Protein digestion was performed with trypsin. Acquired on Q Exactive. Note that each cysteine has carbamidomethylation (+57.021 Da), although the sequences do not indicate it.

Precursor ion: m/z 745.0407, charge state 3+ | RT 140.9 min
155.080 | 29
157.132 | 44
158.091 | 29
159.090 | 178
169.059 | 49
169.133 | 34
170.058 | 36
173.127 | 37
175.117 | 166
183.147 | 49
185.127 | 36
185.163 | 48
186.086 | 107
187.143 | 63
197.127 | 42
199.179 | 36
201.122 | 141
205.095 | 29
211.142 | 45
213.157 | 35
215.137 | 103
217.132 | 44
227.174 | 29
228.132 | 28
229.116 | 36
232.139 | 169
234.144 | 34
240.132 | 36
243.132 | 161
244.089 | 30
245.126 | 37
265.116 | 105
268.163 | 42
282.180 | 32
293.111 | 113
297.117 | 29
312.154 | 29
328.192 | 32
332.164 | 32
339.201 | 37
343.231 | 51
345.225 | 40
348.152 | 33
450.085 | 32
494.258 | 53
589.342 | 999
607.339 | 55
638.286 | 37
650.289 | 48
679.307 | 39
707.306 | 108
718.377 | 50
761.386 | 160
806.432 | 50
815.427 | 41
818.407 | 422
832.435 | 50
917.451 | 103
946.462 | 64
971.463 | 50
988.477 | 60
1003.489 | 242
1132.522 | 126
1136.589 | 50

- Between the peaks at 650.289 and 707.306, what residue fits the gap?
  The step is 57.017; glycine (G) has residue mass 57.021 and matches it.

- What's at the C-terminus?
  That is arginine (R).

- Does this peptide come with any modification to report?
  No, none.

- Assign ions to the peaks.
  y1 +R at 175.12; y2 +G at 232.14; y3 +L at 345.23; y5 +PF at 589.34; y7 +GD at 761.39; y8 +G at 818.41; y9 +Q at 946.46; y10 +G at 1003.49; y11 +E at 1132.52; b2 +FG at 205.10; b6 at 650.29; b7 +G at 707.31; b9 +PL at 917.45; b10 +A at 988.48; y1-NH3 at 158.09; y3-NH3 at 328.19; b10-NH3 at 971.46; int. GP at 155.08; int. LA-CO at 157.13; int. PL-CO at 183.15; int. LA at 185.13; int. GQ at 186.09; int. PL at 211.14; int. LE-CO at 215.14; int. PF-CO at 217.13; int. NI at 228.13; int. LE at 243.13; int. PF at 245.13; int. IGP at 268.16; int. PLA at 282.18; int. GPLA at 339.20

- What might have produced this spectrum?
  FGMSNIGPLALEGQGGDPFLGR - very high, 99%

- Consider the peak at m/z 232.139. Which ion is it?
  Ion: y2. m/z: 232.139. Corresponds to the last 2 residues (GR), charge 1+.